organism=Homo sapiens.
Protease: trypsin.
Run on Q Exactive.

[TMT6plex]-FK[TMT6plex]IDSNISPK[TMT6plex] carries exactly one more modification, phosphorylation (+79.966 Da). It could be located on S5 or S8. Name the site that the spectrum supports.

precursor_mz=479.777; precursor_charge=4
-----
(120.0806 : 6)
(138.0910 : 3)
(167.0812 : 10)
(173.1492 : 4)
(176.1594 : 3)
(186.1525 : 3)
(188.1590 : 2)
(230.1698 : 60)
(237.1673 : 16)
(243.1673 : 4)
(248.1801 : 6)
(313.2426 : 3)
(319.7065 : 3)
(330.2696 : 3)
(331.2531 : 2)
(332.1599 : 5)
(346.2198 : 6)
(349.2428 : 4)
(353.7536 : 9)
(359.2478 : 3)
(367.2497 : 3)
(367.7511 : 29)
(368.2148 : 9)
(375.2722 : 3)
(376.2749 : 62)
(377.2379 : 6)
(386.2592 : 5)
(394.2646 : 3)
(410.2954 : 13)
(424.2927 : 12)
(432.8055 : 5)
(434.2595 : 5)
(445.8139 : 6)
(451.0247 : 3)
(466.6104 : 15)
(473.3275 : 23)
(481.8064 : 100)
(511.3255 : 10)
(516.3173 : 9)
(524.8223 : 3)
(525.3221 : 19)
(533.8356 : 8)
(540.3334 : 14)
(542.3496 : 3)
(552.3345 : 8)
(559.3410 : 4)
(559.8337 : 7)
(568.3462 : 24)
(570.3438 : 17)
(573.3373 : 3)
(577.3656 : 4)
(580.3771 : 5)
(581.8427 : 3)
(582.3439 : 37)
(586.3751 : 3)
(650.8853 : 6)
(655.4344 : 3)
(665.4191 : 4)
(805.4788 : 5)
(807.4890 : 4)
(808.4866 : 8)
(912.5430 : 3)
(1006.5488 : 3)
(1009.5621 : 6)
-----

Assigned site S8: [TMT6plex]-FK[TMT6plex]IDSNIS[Phospho]PK[TMT6plex]. Compatible with b5++ at 525.3221 and b6++ at 582.3439: S8. Not compatible: S5.

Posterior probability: 95%
Interpreted peaks: b4++ (481.8064), y1 (376.2749), tag ion (230.1698), b6++ (582.3439), b2++ (367.7511), y2 (473.3275), b5++ (525.3221), y2++ (237.1673), b3++ (424.2927), b5-H2O++ (516.3173), b1 (377.2379), Imm-F (120.0806), a1 (349.2428), y3-H3PO4 (542.3496), y4-H3PO4 (655.4344), b6-H2O++ (573.3373), internal-K[TMT6plex]ID (586.3751), y1-NH3 (359.2478)